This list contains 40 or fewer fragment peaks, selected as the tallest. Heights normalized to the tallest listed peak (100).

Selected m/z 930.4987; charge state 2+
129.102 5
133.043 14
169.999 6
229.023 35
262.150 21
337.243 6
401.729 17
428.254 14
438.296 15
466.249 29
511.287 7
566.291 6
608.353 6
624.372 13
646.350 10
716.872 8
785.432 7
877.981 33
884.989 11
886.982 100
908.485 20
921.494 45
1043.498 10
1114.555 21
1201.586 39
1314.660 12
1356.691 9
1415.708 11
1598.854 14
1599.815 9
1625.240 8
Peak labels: y2+ (262.150), y6+ (646.350), y7++ (401.729), y8++ (466.249), y10++ (566.291), y13++ (716.872), b2+ (428.254), b13+ (1598.854), b14++ (877.981), y7-NH3+ (785.432), y9-NH3+ (1043.498), y10-NH3+ (1114.555), y11-NH3+ (1201.586), y12-NH3+ (1314.660), y13-NH3+ (1415.708), b3-H2O+ (511.287), b4-H2O+ (624.372), precursor-H2O++ (921.494), imm C(cam) (133.043)
Match: (myr)-GC(cam)TLSAEERAALERS
Estimated confidence: 90%
Molecular formula: C79H138N22O27S
Monoisotopic mass: 1858.9822 Da
Error: +0.3 ppm
Observed mass: 1858.983 Da

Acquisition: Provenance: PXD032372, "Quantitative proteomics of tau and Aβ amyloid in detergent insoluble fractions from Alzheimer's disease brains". The sample was obtained from Homo sapiens. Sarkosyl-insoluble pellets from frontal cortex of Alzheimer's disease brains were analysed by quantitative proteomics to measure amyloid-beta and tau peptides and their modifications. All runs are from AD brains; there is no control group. Sample details: material: frontal cortex; clinical group: Alzheimer's disease. Digestion of the proteins employed Lys-N. The mass spectrometer used was Orbitrap Eclipse, with HCD as the fragmentation method.